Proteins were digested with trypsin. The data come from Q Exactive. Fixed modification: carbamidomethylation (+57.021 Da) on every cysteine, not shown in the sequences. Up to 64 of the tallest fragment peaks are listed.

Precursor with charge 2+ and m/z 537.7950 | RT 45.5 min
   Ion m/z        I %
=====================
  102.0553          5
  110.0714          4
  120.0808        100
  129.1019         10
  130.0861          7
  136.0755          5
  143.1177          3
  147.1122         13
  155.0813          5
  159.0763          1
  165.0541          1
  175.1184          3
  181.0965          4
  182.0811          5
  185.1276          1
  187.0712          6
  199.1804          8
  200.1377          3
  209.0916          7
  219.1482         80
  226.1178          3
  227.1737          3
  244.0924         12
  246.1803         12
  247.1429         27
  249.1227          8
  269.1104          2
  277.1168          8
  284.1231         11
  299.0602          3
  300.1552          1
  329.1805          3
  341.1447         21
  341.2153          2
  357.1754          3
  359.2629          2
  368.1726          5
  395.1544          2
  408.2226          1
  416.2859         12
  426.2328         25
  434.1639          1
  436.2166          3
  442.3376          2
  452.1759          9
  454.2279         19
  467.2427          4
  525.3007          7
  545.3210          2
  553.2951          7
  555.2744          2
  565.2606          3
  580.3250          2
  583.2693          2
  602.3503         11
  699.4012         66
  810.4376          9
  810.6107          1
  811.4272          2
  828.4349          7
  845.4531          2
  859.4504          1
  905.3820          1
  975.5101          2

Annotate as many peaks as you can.
  147.1122 y1 +K
  246.1803 y2 +V
  359.2629 y3 +I
  416.2859 y4 +G
  545.3210 y5 +E
  602.3503 y6 +G
  699.4012 y7 +P
  828.4349 y8 +E
  975.5101 y9 +F
  247.1429 b2 +VF
  129.1019 y1-H2O
  130.0861 y1-NH3
  810.4376 y8-H2O
  219.1482 a2
  155.0813 int. PG
  159.0763 int. GE-CO
  187.0712 int. GE
  244.0924 int. GEG
  249.1227 int. FE-CO
  277.1168 int. FE
  284.1231 int. EPG
  300.1552 int. EGI
  341.1447 int. PGEG
  357.1754 int. GEGI
  454.2279 int. PGEGI
  553.2951 int. PGEGIV
  102.0553 E immonium
  120.0808 F immonium

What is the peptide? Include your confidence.
VFEPGEGIVK
Probability correct: 99%

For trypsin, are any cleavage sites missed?
There are none.

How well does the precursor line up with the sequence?
Computed m/z 537.7951, giving -0.2 ppm error.